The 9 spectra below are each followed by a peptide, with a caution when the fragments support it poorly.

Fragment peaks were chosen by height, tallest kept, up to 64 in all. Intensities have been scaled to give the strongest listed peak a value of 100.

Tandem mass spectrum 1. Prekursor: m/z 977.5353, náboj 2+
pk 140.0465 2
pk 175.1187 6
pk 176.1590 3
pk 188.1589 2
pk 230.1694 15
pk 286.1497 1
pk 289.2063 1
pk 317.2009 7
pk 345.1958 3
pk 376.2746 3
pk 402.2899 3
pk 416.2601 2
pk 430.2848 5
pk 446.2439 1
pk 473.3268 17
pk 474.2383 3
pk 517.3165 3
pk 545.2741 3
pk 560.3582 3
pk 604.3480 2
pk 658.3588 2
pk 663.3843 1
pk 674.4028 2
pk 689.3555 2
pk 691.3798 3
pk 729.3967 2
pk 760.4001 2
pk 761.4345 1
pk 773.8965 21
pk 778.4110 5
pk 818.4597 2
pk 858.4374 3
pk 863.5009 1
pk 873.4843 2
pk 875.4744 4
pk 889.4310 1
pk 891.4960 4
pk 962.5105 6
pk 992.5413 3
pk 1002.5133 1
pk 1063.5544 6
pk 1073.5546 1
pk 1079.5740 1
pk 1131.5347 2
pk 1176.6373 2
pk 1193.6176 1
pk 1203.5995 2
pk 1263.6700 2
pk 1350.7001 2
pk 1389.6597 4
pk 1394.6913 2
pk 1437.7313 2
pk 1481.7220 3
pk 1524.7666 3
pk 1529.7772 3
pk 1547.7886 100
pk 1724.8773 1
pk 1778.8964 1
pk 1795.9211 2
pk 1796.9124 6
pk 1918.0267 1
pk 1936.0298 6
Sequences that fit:
1) (tmt)-SISSSSITSGGSNSPK(tmt) [90%]
Theoretical neutral mass: 1953.0420 Da
Bonds covered: 15 of 15
Residues whose order the peaks leave open: none
Ions assigned: 230.1694 whole tag; 289.2063 a1; 317.2009 b1; 376.2746 y1; 402.2899 a2; 430.2848 b2; 473.3268 y2; 517.3165 b3; 560.3582 y3; 604.3480 b4; 663.3843 a5; 674.4028 y4; 691.3798 b5; 760.4001 b6-H2O; 761.4345 y5; 778.4110 b6; 818.4597 y6; 863.5009 a7; 873.4843 b7-H2O; 875.4744 y7; 891.4960 b7; 962.5105 y8; 992.5413 b8; 1063.5544 y9; 1079.5740 b9; 1176.6373 y10; 1193.6176 b11; 1263.6700 y11; 1350.7001 y12; 1394.6913 b13; 1437.7313 y13; 1481.7220 b14; 1524.7666 y14

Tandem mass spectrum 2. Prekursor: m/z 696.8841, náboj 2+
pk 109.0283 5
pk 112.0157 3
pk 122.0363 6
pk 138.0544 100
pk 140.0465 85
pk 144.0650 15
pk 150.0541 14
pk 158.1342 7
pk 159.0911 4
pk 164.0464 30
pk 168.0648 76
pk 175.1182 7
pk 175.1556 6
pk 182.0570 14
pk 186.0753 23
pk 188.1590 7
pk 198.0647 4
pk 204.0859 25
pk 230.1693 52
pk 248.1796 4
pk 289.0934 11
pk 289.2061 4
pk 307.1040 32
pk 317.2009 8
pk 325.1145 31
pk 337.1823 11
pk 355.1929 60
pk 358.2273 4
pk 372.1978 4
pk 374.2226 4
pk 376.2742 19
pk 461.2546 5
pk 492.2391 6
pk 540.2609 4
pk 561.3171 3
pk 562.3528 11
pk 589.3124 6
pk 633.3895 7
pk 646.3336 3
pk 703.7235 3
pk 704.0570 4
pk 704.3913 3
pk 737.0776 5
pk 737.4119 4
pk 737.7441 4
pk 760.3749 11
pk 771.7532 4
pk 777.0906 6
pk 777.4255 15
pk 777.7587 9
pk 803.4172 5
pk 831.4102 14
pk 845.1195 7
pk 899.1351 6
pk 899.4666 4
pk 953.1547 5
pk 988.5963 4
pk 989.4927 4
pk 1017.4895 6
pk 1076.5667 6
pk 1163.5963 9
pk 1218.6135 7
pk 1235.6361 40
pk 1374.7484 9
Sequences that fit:
1) (tmt)-SGSQGNAWK(tmt) [90%]
Theoretical neutral mass: 1391.7563 Da
Bonds covered: 8 of 8
Residues whose order the peaks leave open: none
Ions assigned: 159.0911 W immonium; 230.1693 whole tag; 289.2061 a1; 317.2009 b1; 374.2226 b2; 376.2742 y1; 461.2546 b3; 561.3171 a4; 562.3528 y2; 589.3124 b4; 633.3895 y3; 646.3336 b5; 760.3749 b6; 803.4172 a7; 831.4102 b7; 989.4927 a8; 1017.4895 b8; 1076.5667 y8

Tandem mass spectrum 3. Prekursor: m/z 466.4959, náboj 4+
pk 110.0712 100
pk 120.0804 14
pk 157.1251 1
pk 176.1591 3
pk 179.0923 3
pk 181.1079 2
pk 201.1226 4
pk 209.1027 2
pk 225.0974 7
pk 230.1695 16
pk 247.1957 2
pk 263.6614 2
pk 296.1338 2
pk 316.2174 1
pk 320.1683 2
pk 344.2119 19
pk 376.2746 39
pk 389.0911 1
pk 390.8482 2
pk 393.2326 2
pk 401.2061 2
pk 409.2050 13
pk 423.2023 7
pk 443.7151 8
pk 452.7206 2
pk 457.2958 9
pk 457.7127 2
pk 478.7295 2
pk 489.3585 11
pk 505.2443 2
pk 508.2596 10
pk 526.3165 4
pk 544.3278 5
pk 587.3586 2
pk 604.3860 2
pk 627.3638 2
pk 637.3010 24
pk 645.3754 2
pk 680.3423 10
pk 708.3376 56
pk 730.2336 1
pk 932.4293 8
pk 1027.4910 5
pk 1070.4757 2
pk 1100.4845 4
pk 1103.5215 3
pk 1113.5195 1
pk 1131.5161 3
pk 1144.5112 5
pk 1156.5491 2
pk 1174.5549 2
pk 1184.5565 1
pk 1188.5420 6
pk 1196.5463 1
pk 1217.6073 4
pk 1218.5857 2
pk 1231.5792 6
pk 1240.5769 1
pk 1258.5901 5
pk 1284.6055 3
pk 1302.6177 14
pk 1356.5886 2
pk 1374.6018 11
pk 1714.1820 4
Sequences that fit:
1) (tmt)-NLSTFATEGADLK(tmt) with a calcium ion in place of two protons (+37.947 Da); the site is not settled [90%]
Ions assigned: 120.0804 F immonium; 230.1695 whole tag; 316.2174 a1; 344.2119 b1; 376.2746 y1; 457.2958 b2; 489.3585 y2; 526.3165 b3-H2O; 544.3278 b3; 587.3586 y3-NH3; 604.3860 y3; 627.3638 b4-H2O; 645.3754 b4; 1103.5215 a8; 1131.5161 b8; 1188.5420 b9; 1218.5857 y9; 1302.6177 y10-NH3; 1356.5886 b11-H2O; 1374.6018 b11

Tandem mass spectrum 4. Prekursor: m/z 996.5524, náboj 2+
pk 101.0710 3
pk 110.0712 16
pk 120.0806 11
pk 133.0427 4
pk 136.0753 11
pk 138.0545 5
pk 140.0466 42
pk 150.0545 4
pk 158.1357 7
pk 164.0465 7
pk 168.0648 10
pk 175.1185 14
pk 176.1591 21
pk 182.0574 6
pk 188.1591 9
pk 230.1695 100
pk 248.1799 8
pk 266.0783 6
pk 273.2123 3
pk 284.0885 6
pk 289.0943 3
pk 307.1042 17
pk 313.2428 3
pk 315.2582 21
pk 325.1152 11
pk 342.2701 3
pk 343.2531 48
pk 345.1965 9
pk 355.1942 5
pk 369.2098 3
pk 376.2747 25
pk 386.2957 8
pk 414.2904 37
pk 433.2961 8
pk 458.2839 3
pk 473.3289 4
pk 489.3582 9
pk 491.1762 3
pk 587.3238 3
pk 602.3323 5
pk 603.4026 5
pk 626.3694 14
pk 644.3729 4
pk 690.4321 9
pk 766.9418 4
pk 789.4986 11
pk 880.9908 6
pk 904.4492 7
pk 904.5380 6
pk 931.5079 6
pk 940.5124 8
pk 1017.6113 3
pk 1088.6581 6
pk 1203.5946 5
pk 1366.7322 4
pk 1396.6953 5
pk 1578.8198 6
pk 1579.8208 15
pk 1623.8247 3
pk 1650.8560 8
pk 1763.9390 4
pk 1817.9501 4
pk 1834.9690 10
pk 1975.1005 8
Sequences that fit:
1) (tmt)-LAPDYDALDVSNK(tmt)I [99%]
Theoretical neutral mass: 1991.0981 Da
Bonds covered: 11 of 13
Residues whose order the peaks leave open: P3-D4, K13-I14
Ions assigned: 136.0753 Y immonium; 230.1695 whole tag; 315.2582 a1; 343.2531 b1; 386.2957 a2; 414.2904 b2; 489.3582 y2; 491.1762 internal PDYD; 602.3323 y9 2+; 603.4026 y3; 626.3694 b4; 690.4321 y4; 789.4986 y5; 904.4492 b6; 904.5380 y6; 1017.6113 y7; 1088.6581 y8; 1203.5946 b9; 1366.7322 y10; 1578.8198 y12

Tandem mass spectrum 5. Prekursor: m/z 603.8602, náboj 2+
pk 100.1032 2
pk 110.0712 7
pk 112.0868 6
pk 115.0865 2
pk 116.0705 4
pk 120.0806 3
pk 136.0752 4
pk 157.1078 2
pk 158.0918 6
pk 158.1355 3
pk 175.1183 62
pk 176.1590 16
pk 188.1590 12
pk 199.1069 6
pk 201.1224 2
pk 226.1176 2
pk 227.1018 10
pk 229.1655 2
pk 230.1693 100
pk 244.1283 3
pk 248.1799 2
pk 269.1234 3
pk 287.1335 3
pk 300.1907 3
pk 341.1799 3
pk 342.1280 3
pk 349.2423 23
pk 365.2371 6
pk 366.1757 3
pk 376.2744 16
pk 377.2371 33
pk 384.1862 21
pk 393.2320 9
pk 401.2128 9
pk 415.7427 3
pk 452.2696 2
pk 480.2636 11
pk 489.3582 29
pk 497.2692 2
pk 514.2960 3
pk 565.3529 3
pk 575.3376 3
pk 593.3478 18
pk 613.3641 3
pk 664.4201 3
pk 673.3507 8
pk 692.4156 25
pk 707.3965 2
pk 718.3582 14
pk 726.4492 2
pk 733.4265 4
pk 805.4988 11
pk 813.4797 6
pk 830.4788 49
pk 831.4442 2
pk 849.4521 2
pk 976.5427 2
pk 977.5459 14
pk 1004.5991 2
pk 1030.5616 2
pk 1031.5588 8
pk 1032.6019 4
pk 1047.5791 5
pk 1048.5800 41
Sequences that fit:
1) (tmt)-YSLVLPER selected as M+1 [99%]
Theoretical neutral mass: 1204.7019 Da
Bonds covered: 6 of 7
Residues whose order the peaks leave open: P6-E7
Ions assigned: 112.0868 R-NH3 immonium; 136.0752 Y immonium; 157.1078 y1-H2O; 158.0918 y1-NH3; 175.1183 y1; 230.1693 whole tag; 287.1335 y2-NH3; 300.1907 internal SLV; 365.2371 a1; 384.1862 y3-NH3; 393.2320 b1; 401.2128 y3; 452.2696 a2; 480.2636 b2; 497.2692 y4-NH3; 514.2960 y4; 565.3529 a3; 575.3376 b3-H2O; 593.3478 b3; 613.3641 y5; 664.4201 a4; 692.4156 b4; 726.4492 y6; 805.4988 b5; 813.4797 y7

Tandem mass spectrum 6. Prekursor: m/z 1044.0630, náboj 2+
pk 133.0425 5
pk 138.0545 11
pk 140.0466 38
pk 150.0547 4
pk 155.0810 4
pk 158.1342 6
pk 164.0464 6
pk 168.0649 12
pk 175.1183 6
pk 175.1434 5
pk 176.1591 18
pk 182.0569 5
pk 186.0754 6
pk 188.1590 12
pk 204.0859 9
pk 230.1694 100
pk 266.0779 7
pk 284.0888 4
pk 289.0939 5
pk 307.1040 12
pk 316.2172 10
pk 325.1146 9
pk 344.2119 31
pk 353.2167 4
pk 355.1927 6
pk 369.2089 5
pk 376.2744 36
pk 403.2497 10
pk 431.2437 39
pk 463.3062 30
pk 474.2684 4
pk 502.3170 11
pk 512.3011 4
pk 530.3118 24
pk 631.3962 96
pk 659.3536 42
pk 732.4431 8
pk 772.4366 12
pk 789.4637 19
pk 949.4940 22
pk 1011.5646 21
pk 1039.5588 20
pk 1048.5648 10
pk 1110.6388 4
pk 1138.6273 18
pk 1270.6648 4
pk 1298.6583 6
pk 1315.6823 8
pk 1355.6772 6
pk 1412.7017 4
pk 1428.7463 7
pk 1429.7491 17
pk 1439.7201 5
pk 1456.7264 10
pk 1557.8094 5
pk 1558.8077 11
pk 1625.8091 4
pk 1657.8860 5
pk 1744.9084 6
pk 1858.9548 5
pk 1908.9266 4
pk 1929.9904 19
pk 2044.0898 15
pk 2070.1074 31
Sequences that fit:
1) (tmt)-NSVELN(-nh3)GIVC(cam)GTPASK(tmt) [70%]
Ions assigned: 133.0425 C(cam) immonium; 230.1694 whole tag; 316.2172 a1; 344.2119 b1; 376.2744 y1; 403.2497 a2; 431.2437 b2; 463.3062 y2; 502.3170 a3; 512.3011 b3-H2O; 530.3118 b3; 631.3962 y4; 659.3536 b4; 732.4431 y5; 772.4366 b5; 789.4637 y6; 949.4940 y7; 1011.5646 a8; 1039.5588 b8; 1048.5648 y8; 1110.6388 a9; 1138.6273 b9; 1270.6648 a10; 1298.6583 b10; 1315.6823 y11; 1355.6772 b11; 1456.7264 b12; 1557.8094 y13

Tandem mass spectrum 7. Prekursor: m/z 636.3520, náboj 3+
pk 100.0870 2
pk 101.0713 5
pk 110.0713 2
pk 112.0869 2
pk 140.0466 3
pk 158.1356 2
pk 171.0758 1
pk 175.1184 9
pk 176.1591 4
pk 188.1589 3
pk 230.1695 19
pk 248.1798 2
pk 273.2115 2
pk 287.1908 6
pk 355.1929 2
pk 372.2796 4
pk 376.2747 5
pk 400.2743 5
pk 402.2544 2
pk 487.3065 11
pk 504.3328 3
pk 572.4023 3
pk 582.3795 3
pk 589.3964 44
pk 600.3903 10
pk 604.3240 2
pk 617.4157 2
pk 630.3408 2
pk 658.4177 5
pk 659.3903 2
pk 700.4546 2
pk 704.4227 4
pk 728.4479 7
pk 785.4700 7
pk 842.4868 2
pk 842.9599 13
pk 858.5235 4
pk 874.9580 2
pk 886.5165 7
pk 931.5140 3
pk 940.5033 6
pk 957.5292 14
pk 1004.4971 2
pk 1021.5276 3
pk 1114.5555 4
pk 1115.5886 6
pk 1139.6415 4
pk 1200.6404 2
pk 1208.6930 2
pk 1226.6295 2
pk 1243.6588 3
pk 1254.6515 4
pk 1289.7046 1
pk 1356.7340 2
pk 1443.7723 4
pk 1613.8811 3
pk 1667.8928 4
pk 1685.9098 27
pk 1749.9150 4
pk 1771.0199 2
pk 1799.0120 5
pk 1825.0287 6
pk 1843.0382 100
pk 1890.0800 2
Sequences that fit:
1) (tmt)-GLSIQGTP(ox)GM(ox)DGK(tmt)R [75%]
Ions assigned: 101.0713 Q immonium; 112.0869 R-NH3 immonium; 175.1184 y1; 230.1695 whole tag; 287.1908 b1; 372.2796 a2; 400.2743 b2; 487.3065 b3; 582.3795 b4-H2O; 589.3964 y3; 600.3903 b4; 630.3408 precursor-H2O 3+; 700.4546 a5; 704.4227 y4; 728.4479 b5; 785.4700 b6; 858.5235 a7; 886.5165 b7; 957.5292 y7-CH4SO; 1004.4971 y7-NH3; 1021.5276 y7; 1243.6588 y10-CH4SO; 1254.6515 b11-CH4SO; 1356.7340 y11-CH4SO; 1443.7723 y12-CH4SO

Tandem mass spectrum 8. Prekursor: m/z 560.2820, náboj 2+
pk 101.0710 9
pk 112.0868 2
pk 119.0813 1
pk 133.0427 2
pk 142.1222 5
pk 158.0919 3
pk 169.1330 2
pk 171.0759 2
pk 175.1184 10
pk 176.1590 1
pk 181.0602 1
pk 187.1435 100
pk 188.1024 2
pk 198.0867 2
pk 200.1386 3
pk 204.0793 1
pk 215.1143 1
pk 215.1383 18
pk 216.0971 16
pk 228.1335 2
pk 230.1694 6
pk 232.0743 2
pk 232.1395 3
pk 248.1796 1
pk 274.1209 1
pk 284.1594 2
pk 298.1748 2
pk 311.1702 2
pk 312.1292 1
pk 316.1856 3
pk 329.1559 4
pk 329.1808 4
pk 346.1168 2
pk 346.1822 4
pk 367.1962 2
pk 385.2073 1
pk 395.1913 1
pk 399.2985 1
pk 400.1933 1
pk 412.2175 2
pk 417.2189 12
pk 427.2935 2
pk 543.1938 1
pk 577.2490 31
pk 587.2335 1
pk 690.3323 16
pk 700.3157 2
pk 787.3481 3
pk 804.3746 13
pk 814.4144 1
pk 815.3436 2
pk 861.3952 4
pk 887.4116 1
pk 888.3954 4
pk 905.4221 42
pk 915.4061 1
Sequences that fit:
1) TITNIC(cam)ANGR [99%]
Theoretical neutral mass: 1118.5502 Da
Bonds covered: 8 of 9
Residues whose order the peaks leave open: T1-I2
Ions assigned: 112.0868 R-NH3 immonium; 133.0427 C(cam) immonium; 158.0919 y1-NH3; 175.1184 y1; 187.1435 a2; 188.1024 internal TN-CO; 198.0867 internal TN-H2O; 200.1386 internal NI-CO; 204.0793 internal C(cam)A-CO; 215.1143 y2-NH3; 215.1383 b2; 216.0971 internal TN; 228.1335 internal NI; 232.0743 internal C(cam)A; 232.1395 y2; 274.1209 internal IC(cam); 298.1748 b3-H2O; 311.1702 internal ITN-H2O; 316.1856 b3; 329.1559 y3-NH3; 329.1808 internal ITN; 346.1168 internal C(cam)AN; 346.1822 y3; 400.1933 y4-NH3; 412.2175 b4-H2O; 417.2189 y4; 577.2490 y5; 690.3323 y6; 787.3481 y7-NH3; 804.3746 y7; 887.4116 y8-H2O; 888.3954 y8-NH3; 905.4221 y8

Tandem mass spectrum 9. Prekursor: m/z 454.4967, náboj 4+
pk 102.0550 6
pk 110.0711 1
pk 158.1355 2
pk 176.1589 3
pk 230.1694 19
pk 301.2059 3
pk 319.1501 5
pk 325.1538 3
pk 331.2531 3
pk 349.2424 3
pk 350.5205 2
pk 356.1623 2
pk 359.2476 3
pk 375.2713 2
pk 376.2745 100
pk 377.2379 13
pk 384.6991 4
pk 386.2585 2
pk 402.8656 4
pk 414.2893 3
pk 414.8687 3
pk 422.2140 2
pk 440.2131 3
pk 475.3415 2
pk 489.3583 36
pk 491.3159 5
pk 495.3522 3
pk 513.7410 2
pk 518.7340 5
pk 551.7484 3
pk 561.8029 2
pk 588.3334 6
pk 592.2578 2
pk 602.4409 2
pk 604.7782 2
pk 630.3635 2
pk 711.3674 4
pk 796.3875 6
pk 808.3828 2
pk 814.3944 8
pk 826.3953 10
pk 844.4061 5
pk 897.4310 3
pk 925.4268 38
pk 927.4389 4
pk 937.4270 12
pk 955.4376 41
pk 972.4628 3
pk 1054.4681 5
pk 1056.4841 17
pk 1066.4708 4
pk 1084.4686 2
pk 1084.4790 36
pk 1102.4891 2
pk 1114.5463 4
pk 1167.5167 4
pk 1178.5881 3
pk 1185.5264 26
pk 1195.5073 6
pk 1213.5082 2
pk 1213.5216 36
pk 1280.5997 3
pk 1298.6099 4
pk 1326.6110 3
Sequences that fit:
1) (tmt)-FPNLSEEEIIK(tmt) + a calcium ion in place of two protons (+37.947 Da) (site open) [90%]
Ions assigned: 102.0550 E immonium; 230.1694 whole tag; 349.2424 a1; 359.2476 y1-NH3; 376.2745 y1; 377.2379 b1; 489.3583 y2; 588.3334 b3; 602.4409 y3; 927.4389 a6; 937.4270 b6-H2O; 955.4376 b6; 1056.4841 a7; 1066.4708 b7-H2O; 1084.4790 b7; 1114.5463 y7; 1185.5264 a8; 1195.5073 b8-H2O; 1213.5216 b8; 1298.6099 a9; 1326.6110 b9

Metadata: The sample analysed here came from Nematostella vectensis. The digest was prepared with trypsin. The mass spectrometer used for acquisition was Q Exactive.